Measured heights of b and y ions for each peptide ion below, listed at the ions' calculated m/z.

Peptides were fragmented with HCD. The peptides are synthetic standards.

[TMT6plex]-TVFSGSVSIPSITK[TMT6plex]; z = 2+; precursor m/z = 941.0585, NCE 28
331.218   10 = b1
376.276   13 = y1
430.286   19 = b2
477.323   16 = y2
577.355   17 = b3
590.407   3 = y3
664.387   12 = b4
677.440   1 = y4
721.408   7 = b5
774.492   100 = y5
808.440   12 = b6
887.576   8 = y6
907.509   21 = b7
974.608   27 = y7
994.541   22 = b8
1073.677   6 = y8
1107.625   37 = b9
1160.709   4 = y9
1217.730   11 = y10
1291.710   2 = b11
1304.762   11 = y11
1404.794   3 = b12
1451.831   13 = y12
1505.841   2 = b13
1550.899   4 = y13

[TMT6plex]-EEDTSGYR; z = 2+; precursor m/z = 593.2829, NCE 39
175.119   75 = y1
338.182   5 = y2
359.213   21 = b1
395.204   4 = y3
482.236   10 = y4
488.255   17 = b2
583.283   100 = y5
603.282   97 = b3
698.310   16 = y6
704.330   14 = b4
791.362   16 = b5
827.353   20 = y7
848.383   54 = b6
1011.447   19 = b7

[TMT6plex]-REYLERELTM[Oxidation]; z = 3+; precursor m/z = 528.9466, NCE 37
166.053   100 = y1
193.639   62 = b1²⁺
258.161   69 = b2²⁺
267.101   38 = y2
339.692   23 = b3²⁺
386.271   8 = b1
396.234   31 = b4²⁺
460.756   92 = b5²⁺
515.314   8 = b2
538.806   31 = b6²⁺
603.327   77 = b7²⁺
659.869   54 = b8²⁺
665.329   8 = y5
710.393   69 = b9²⁺
794.371   15 = y6
907.455   8 = y7
920.504   23 = b5
1070.519   8 = y8

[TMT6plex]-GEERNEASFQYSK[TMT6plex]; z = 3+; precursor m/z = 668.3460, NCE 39
287.192   9 = b1
351.193   26 = b4²⁺
376.276   50 = y1
408.214   13 = b5²⁺
416.234   33 = b2
463.308   100 = y2
472.735   41 = b6²⁺
508.254   16 = b7²⁺
545.277   27 = b3
551.770   22 = b8²⁺
625.304   19 = b9²⁺
626.371   88 = y3
689.333   55 = b10²⁺
701.378   7 = b4
729.881   16 = y10²⁺
754.430   36 = y4
770.865   13 = b11²⁺
794.402   18 = y11²⁺
814.381   9 = b12²⁺
815.421   4 = b5
901.498   15 = y5
944.464   5 = b6
988.530   13 = y6
1015.501   4 = b7
1059.567   10 = y7
1102.533   4 = b8
1188.610   3 = y8
1249.601   5 = b9

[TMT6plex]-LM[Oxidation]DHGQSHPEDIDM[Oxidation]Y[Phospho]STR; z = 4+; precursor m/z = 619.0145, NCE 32
175.119   13 = y1
276.167   9 = y2
363.199   13 = y3
371.691   13 = b4²⁺
377.135   10 = y5²⁺
384.520   4 = b8³⁺
434.649   17 = y6²⁺
459.885   27 = b10³⁺
464.231   13 = b6²⁺
491.191   6 = y7²⁺
498.228   100 = b11³⁺
507.747   9 = b7²⁺
535.922   9 = b12³⁺
574.265   39 = b13³⁺
576.277   53 = b8²⁺
605.317   14 = b3
606.228   28 = y4
623.277   5 = b14³⁺
623.581   13 = y15³⁺
661.752   62 = y10²⁺
746.838   34 = b11²⁺
753.264   23 = y5
803.380   9 = b12²⁺
860.894   8 = b13²⁺
866.338   16 = y14²⁺
868.291   33 = y6
981.375   10 = y7
1014.488   6 = b7
1096.402   18 = y8
1322.497   5 = y10

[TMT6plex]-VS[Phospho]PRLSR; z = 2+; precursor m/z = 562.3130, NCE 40
175.119   100 = y1
262.151   29 = y2
314.698   17 = y5²⁺
329.239   61 = b1
375.199   11 = b4²⁺
431.741   4 = b5²⁺
496.237   14 = b2
628.389   75 = y5
749.391   4 = b4
795.387   4 = y6

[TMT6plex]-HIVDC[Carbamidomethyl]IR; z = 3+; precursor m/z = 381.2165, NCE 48
175.119   49 = y1
184.118   15 = b1²⁺
288.203   10 = y2
367.229   100 = b1
448.234   18 = y3
480.313   4 = b2
563.261   7 = y4
662.329   2 = y5

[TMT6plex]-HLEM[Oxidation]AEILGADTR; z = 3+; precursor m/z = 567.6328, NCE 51
175.119   25 = y1
184.118   6 = b1²⁺
240.660   7 = b2²⁺
276.167   87 = y2
305.182   39 = b3²⁺
367.229   100 = b1
378.699   27 = b4²⁺
391.194   1 = y3
414.218   1 = b5²⁺
480.313   35 = b2
519.252   12 = y5
609.356   39 = b3
632.336   9 = y6
745.420   4 = y7
756.391   4 = b4
827.428   1 = b5
874.463   1 = y8

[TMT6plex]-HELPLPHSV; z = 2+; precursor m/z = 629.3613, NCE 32
205.118   3 = y2
342.177   11 = y3
353.708   10 = b4²⁺
367.229   6 = b1
410.250   24 = b5²⁺
439.230   40 = y4
458.776   15 = b6²⁺
496.272   14 = b2
527.306   33 = b7²⁺
570.822   23 = b8²⁺
609.356   41 = b3
649.367   6 = y6
706.409   10 = b4
819.493   100 = b5
916.545   2 = b6

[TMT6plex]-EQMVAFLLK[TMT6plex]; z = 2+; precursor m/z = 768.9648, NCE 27
359.213   44 = b1
376.276   100 = y1
487.271   30 = b2
489.360   51 = y2
602.444   37 = y3
618.312   42 = b3
717.380   56 = b4
749.512   30 = y4
788.417   46 = b5
820.549   61 = y5
919.618   24 = y6
935.486   33 = b6
1048.570   24 = b7
1050.658   13 = y7
1161.654   26 = b8
1178.717   15 = y8